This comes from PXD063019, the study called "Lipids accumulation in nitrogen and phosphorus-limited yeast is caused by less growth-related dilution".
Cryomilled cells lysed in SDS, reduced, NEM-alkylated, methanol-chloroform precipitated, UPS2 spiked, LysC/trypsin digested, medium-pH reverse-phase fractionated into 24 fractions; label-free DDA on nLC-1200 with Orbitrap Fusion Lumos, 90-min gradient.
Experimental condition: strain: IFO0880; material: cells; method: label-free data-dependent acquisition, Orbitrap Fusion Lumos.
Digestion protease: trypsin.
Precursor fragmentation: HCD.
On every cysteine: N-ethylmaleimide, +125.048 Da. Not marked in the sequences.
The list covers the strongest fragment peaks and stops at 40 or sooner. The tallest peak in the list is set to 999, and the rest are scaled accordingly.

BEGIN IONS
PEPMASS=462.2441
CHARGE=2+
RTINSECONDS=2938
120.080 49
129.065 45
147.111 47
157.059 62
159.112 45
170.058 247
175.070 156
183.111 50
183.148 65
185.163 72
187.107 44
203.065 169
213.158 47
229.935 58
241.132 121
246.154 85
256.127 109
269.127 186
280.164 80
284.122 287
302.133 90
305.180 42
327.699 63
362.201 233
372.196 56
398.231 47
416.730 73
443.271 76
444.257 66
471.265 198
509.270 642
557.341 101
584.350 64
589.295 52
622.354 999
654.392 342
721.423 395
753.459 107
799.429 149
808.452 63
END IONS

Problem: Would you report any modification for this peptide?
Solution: Yes; deamidation on N1.

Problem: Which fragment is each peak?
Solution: y1 +K 147.11 | y3 +GT 305.18 | y4 +G 362.20 | y5 +F 509.27 | y6 +L 622.35 | y7 +V 721.42 | y8 +S 808.45 | b2 +N(+0.98)S 203.07 | b3 +V 302.13 | b3-18 284.12 | a2 175.07 | int. SV-28 159.11 | int. VL-28 185.16 | int. SV 187.11 | int. VL 213.16 | immonium F 120.08

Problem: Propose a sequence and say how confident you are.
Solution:
- N(+0.98)SVLFGGTK (confidence 98%)